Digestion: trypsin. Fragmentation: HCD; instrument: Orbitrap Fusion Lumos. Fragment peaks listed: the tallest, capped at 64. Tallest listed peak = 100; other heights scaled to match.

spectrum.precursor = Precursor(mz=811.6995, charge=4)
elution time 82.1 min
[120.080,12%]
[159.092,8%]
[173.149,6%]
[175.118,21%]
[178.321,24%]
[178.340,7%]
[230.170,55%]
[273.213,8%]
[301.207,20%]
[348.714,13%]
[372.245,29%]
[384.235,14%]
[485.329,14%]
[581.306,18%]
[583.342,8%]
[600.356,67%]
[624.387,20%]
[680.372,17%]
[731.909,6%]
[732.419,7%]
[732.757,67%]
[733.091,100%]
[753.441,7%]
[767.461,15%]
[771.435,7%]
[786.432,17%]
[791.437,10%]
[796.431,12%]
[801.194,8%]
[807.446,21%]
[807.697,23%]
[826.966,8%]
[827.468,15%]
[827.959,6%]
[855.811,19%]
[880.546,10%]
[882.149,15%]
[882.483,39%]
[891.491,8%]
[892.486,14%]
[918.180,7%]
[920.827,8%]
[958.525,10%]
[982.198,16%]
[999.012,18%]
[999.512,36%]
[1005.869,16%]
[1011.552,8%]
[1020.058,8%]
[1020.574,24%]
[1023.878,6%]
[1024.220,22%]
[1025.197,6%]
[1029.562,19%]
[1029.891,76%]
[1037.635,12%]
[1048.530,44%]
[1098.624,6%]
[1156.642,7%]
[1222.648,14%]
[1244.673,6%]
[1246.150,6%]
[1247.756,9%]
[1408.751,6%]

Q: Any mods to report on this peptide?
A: Yes, specifically a TMT 6/10/11-plex tag on the N-terminus, a TMT 6/10/11-plex tag on K9 and a TMT 6/10/11-plex tag on K17.

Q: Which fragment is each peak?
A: y1+ (175.118), y5+ (581.306), y6+ (680.372), y7+ (1037.635), y9++ (624.387), y12++ (753.441), y13++ (826.966), y14++ (891.491), y16++ (1098.624), y16+++ (732.757), y19+++ (882.149), b1+ (301.207), b2+ (372.245), b3+ (485.329), b4+ (600.356), b5+ (786.432), b7+ (1048.530), b9++ (731.909), b10++ (796.431), b14++ (999.012), y14-H2O++ (882.483), a1+ (273.213), prec-NH3++++ (807.446), Imm-F (120.080), Imm-W (159.092), whole tag (230.170), y16+++ M+1 (733.091), prec-NH3++++ M+1 (807.697), y13++ M+1 (827.468), b14++ M+1 (999.512)

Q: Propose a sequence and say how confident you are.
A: (tmt)-AAIDWFDGK(tmt)EFSGNPIK(tmt)VSFATR, 99%

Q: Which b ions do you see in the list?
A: b1, b2, b3, b4, b5, b7, b9, b10 and b14.

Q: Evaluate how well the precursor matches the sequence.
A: The calculated m/z equals 811.6997; accordingly, the error equals -0.2 ppm.

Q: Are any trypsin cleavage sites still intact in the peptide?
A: Cleavage was missed after K9 and K17, for a total of 2.